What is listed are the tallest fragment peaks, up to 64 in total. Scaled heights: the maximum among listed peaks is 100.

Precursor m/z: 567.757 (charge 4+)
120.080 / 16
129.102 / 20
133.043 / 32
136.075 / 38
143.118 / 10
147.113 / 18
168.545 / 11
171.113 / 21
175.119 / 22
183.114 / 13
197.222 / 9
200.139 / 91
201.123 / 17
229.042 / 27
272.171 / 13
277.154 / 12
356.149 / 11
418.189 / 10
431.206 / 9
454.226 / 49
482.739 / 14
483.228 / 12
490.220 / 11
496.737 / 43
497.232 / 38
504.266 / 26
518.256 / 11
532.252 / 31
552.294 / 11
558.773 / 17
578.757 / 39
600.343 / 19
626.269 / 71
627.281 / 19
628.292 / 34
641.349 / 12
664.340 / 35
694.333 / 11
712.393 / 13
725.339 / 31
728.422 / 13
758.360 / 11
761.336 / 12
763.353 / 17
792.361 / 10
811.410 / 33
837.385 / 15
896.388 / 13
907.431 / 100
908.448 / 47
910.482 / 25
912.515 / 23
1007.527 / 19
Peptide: DTHKPGEMPYVC[Carbamidomethyl]QVC[Carbamidomethyl]QYR 90%
PTMs: carbamidomethylation on C12 and carbamidomethylation on C15 | Bond coverage: 6 of 17 | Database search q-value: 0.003 | Protein match: Pogo transposable element with ZNF domain (POGZ, Q7Z3K3) | Taxon: Homo sapiens | Neutral mass: 2266.999 Da
Assigned peaks:
120.080 / 16 unassigned
129.102 / 20 unassigned
133.043 / 32 C(cam) immonium
136.075 / 38 Y immonium
143.118 / 10 unassigned
147.113 / 18 unassigned
168.545 / 11 unassigned
171.113 / 21 unassigned
175.119 / 22 y1
183.114 / 13 unassigned
197.222 / 9 unassigned
200.139 / 91 unassigned
201.123 / 17 unassigned
229.042 / 27 unassigned
272.171 / 13 unassigned
277.154 / 12 unassigned
356.149 / 11 unassigned
418.189 / 10 unassigned
431.206 / 9 unassigned
454.226 / 49 unassigned
482.739 / 14 unassigned
483.228 / 12 unassigned
490.220 / 11 unassigned
496.737 / 43 unassigned
497.232 / 38 unassigned
504.266 / 26 unassigned
518.256 / 11 unassigned
532.252 / 31 unassigned
552.294 / 11 unassigned
558.773 / 17 unassigned
578.757 / 39 b10^2
600.343 / 19 unassigned
626.269 / 71 y4
627.281 / 19 unassigned
628.292 / 34 b11^2
641.349 / 12 unassigned
664.340 / 35 unassigned
694.333 / 11 unassigned
712.393 / 13 unassigned
725.339 / 31 y5
728.422 / 13 unassigned
758.360 / 11 unassigned
761.336 / 12 unassigned
763.353 / 17 unassigned
792.361 / 10 unassigned
811.410 / 33 unassigned
837.385 / 15 unassigned
896.388 / 13 b8
907.431 / 100 unassigned
908.448 / 47 unassigned
910.482 / 25 unassigned
912.515 / 23 unassigned
1007.527 / 19 unassigned

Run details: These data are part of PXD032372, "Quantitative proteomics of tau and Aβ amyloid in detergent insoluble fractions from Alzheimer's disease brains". organism=Homo sapiens. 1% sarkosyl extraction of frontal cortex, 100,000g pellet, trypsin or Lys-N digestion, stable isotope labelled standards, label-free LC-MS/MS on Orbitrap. Conditions of this sample: material: frontal cortex; clinical group: Alzheimer's disease. The peptides come from proteins digested with trypsin. Mass spectrometer: Orbitrap Eclipse. Fragmentation method: HCD.